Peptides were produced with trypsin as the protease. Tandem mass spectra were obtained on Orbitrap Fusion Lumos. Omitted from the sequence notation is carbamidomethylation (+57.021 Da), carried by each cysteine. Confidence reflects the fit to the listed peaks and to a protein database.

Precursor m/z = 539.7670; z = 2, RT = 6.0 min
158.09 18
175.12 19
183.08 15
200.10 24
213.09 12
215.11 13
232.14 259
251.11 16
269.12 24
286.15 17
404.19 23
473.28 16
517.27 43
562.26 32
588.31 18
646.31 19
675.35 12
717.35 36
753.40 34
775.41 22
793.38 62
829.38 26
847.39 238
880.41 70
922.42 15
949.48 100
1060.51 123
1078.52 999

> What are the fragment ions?
y1 +R	175.12
y2 +G	232.14
y4 +GD	404.19
y5 +L	517.27
y6 +E	646.31
y7 +F	793.38
y8 +R	949.48
b2 +ER	286.15
b4 +FE	562.26
b5 +L	675.35
b7 +GD	847.39
y1-NH3	158.09
y2-NH3	215.11
b2-NH3	269.12
b7-H2O	829.38
prec	1078.52

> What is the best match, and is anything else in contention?
  ERFELGDGR - 0.99